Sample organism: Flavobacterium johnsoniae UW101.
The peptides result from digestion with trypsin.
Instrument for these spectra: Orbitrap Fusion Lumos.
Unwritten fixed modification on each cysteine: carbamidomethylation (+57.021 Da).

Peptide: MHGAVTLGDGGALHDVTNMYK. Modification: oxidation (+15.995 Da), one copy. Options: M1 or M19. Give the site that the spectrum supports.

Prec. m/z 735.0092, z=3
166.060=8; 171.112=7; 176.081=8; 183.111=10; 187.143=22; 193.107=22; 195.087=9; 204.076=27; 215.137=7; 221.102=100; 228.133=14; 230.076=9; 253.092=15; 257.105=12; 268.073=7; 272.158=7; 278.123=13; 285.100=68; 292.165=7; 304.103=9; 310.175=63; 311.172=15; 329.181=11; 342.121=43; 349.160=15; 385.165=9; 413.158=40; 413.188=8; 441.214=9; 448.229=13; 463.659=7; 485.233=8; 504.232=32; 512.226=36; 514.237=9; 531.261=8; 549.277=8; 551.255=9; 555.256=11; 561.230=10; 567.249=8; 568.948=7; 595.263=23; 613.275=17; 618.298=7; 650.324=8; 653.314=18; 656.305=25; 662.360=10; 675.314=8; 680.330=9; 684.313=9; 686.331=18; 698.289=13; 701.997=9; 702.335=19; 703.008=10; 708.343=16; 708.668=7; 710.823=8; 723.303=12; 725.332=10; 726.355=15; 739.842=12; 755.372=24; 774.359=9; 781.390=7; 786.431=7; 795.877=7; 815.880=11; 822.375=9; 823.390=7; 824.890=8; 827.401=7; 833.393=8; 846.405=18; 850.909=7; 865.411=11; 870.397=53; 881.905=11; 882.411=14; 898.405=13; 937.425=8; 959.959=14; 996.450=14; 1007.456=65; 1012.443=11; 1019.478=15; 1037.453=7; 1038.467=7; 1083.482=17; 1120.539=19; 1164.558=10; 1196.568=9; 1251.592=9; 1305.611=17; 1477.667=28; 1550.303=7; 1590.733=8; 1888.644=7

Site assignment: M1 (M(+15.99)HGAVTLGDGGALHDVTNMYK). What is seen for b2 at 285.100, y7 at 870.397 and y8 at 1007.456 fits M1 and does not fit M19.

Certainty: very strong
Peak identities:
b2-CH4SO: 221.102
b2: 285.100
y8: 1007.456
y2: 310.175
y7: 870.397
b3: 342.121
b4: 413.158
b5: 512.226
y8 2+: 504.232
y14: 1477.667
y5: 656.305
y6: 755.372
b6-H2O: 595.263
internal-TL-CO: 187.143
y9: 1120.539
y12 2+: 653.314
y16 2+: 846.405
b6: 613.275
y12: 1305.611
b12: 1083.482
b7-H2O: 708.343
internal-HD: 253.092
b4-CH4SO: 349.160
b12-CH4SO: 1019.478
b7: 726.355
y19 2+: 959.959
b18 2+ iso1: 882.411
internal-GAV: 228.133
b3-CH4SO: 278.123
b9: 898.405
b5-CH4SO: 448.229
a2: 257.105
b17-H2O 2+: 815.880
y4: 555.256
b11: 1012.443
internal-GAVT: 329.181
b18 2+: 881.905
b7-CH4SO: 662.360
y3: 441.214
internal-HG: 195.087
b16 2+: 774.359
a4: 385.165
b13: 1196.568
internal-GDG: 230.076
b17 2+: 824.890
b6-CH4SO: 549.277
y13 2+: 710.823
internal-AVT: 272.158
y15 2+: 795.877
internal-TL: 215.137
internal-AV: 171.112
y2-H2O: 292.165